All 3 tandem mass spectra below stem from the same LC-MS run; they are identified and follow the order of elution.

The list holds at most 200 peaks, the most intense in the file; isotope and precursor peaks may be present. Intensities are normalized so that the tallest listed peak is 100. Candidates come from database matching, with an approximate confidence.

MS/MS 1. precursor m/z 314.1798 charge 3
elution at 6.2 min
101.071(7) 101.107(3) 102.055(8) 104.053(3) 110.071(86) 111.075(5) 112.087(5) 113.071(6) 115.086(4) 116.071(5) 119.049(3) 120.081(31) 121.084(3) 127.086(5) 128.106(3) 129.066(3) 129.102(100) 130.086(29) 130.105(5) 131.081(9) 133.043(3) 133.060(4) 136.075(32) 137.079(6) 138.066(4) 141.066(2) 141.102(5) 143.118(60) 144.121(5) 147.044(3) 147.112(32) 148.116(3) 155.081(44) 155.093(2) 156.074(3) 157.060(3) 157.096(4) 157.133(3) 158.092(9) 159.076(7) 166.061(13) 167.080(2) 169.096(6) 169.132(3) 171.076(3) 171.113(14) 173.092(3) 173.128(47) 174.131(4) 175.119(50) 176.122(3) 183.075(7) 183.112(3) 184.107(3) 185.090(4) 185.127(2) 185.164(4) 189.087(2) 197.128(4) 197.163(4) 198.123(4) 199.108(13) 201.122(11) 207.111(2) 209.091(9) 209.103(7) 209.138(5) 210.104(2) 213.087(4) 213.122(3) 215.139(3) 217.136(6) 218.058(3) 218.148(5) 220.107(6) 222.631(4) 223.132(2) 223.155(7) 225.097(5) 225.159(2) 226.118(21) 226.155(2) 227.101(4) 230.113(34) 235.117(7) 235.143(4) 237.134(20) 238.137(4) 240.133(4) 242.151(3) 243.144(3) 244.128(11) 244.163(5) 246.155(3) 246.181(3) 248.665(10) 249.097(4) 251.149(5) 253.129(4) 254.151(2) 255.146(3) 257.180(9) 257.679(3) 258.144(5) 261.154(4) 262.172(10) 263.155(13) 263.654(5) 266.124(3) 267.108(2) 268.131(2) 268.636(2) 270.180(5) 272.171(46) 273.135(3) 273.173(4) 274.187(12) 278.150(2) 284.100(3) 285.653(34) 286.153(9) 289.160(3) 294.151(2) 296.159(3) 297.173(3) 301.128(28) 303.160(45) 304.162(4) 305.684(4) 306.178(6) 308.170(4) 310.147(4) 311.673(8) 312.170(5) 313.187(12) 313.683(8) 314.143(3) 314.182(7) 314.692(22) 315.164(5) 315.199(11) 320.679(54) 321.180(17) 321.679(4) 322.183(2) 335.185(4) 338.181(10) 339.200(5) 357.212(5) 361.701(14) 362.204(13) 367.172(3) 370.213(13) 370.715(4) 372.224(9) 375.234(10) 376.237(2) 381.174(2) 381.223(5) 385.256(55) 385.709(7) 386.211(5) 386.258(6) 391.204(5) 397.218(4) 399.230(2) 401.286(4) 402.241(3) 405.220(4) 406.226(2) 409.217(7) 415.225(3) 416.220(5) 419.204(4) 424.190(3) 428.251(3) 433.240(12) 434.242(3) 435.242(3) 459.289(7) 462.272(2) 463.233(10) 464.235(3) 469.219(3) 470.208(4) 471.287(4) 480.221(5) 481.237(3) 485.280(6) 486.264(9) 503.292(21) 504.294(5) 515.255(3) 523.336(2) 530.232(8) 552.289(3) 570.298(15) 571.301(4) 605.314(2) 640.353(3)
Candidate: AVTVHATNK
Reliability: 95%
Not ruled out: none found
Residues whose order the peaks leave open: A1-V2, A6-T7
Peak labels:
101.107	Imm-K
110.071	Imm-H
111.075	Imm-H isotope
129.102	y1-H2O
130.086	y1-NH3
130.105	y1-H2O isotope
131.081	y2(2+)
143.118	a2
144.121	a2 isotope
147.112	y1
148.116	y1 isotope
171.113	b2
173.092	y3-NH3(2+)
243.144	y2-H2O
244.128	y2-NH3
244.163	a3
254.151	b3-H2O
261.154	y2
285.653	y5(2+)
286.153	y5(2+) isotope
308.170	p-H2O(3+)
335.185	y6(2+)
338.181	int(TVH)
385.709	y7(2+)
386.211	y7(2+) isotope
409.217	int(TVHA)
415.225	y4-H2O
416.220	y4-NH3
424.190	int(HATN)
433.240	y4
434.242	y4 isotope
552.289	y5-H2O
570.298	y5
571.301	y5 isotope

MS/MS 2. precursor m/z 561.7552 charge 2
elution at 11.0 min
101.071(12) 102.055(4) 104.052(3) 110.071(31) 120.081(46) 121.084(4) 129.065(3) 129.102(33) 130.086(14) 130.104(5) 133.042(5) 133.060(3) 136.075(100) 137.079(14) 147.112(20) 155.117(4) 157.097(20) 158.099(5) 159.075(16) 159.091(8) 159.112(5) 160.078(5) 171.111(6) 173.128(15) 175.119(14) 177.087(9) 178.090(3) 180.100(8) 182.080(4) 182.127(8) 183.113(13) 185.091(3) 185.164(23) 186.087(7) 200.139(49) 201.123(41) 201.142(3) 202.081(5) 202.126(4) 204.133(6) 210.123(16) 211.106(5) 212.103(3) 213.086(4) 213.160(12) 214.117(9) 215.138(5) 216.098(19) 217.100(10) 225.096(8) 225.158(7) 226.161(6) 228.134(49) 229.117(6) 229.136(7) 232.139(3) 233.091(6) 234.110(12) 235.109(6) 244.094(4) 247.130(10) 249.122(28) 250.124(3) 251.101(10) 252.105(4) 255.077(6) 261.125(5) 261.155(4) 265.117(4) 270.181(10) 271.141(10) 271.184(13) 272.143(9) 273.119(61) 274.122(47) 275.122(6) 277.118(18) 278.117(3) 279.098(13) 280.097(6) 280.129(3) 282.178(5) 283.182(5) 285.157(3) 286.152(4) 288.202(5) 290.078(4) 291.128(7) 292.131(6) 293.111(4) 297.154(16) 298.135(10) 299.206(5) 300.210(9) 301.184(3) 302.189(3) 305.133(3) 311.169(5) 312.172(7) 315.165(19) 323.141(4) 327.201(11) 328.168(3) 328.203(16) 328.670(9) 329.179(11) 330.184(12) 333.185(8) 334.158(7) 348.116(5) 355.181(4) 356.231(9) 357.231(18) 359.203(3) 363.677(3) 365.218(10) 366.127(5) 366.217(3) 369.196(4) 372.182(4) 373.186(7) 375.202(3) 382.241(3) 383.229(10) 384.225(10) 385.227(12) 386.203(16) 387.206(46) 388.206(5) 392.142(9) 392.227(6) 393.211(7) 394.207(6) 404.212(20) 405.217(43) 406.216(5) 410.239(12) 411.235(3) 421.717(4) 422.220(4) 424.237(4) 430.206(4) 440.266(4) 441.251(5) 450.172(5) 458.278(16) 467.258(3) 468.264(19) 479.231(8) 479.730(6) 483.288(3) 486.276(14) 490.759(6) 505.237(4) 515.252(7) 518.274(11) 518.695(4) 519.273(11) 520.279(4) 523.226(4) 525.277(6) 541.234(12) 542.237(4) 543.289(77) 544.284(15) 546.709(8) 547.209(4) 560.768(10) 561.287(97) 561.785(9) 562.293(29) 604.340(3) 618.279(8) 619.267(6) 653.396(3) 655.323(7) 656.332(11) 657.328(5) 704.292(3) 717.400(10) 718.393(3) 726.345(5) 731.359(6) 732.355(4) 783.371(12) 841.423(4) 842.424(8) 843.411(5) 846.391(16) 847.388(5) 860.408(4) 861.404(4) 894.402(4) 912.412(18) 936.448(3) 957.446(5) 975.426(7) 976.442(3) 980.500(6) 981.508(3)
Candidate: FEDINENNK
Reliability: 90%
Not ruled out: none found
Residues whose order the peaks leave open: none
Peak labels:
102.055	Imm-E
120.081	Imm-F
121.084	Imm-F isotope
129.102	y1-H2O
130.086	y1-NH3
130.104	y1-H2O isotope
147.112	y1
249.122	a2
250.124	a2 isotope
261.155	y2
277.118	b2
375.202	y3
392.142	b3
618.279	y5
619.267	b5
731.359	y6
846.391	y7
847.388	y7 isotope
975.426	y8

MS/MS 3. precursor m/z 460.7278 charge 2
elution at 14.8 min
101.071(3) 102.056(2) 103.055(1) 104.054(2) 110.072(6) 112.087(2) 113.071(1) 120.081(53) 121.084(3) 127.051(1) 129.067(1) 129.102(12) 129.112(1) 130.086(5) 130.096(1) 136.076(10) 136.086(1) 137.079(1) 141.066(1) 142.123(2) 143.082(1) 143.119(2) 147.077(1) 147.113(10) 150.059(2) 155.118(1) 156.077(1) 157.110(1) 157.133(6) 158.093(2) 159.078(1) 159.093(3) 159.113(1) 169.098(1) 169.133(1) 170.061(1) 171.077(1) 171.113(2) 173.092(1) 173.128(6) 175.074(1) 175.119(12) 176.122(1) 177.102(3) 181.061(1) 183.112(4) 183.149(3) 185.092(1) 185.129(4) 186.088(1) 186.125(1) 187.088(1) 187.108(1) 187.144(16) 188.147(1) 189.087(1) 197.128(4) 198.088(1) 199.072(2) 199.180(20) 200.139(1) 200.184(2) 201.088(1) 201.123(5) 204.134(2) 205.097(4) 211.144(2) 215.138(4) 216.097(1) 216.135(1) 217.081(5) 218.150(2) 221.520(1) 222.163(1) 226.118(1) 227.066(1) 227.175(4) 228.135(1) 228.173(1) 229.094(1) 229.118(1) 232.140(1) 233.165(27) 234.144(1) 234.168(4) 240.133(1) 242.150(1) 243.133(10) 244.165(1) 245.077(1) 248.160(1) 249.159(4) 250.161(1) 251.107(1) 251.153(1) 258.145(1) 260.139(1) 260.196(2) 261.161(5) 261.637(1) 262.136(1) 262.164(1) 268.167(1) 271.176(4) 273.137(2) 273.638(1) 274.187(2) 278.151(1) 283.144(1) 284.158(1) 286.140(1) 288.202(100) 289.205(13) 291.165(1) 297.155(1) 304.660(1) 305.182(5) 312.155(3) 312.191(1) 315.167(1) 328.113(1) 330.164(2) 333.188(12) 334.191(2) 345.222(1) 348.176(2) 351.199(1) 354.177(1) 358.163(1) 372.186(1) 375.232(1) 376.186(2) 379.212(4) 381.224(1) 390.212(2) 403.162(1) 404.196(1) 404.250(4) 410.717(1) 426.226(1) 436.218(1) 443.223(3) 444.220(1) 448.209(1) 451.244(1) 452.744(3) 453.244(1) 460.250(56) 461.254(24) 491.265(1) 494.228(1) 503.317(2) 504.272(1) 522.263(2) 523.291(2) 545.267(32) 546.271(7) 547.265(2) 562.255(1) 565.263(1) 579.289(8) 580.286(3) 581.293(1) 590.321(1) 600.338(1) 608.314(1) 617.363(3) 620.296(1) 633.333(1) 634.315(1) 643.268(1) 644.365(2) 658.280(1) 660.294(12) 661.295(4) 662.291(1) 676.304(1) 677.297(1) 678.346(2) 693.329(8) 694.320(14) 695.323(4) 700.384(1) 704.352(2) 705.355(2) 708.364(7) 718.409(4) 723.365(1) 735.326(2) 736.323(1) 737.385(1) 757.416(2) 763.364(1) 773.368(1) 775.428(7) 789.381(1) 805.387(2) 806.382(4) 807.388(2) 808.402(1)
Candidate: FIDPDTGR
Reliability: 99%
Not ruled out: none found
Residues whose order the peaks leave open: F1-I2
Peak labels:
112.087	Imm-R-NH3
120.081	Imm-F
121.084	Imm-F isotope
129.112	Imm-R
157.110	y1-H2O
158.093	y1-NH3
175.119	y1
176.122	y1 isotope
216.097	y4-NH3(2+)
232.140	y2
233.165	a2
234.168	a2 isotope
261.161	b2
262.164	b2 isotope
273.137	y5(2+)
273.638	y5(2+) isotope
328.113	int(DPD)
333.188	y3
334.191	y3 isotope
376.186	b3
448.209	y4
545.267	y5
546.271	y5 isotope
643.268	y6-NH3
660.294	y6
661.295	y6 isotope

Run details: Sample source (organism): Arabidopsis thaliana. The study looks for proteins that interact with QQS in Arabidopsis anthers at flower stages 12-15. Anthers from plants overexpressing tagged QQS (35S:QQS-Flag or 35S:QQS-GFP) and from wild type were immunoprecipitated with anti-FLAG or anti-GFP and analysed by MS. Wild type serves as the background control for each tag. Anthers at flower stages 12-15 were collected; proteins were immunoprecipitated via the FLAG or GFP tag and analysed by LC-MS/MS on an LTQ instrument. Sample details: material: anthers; time: flower stage 12-15; genotype: QQS overexpression (35S:QQS-Flag); extract: anti-FLAG immunoprecipitation. The peptides result from digestion with trypsin. These are HCD spectra acquired on LTQ.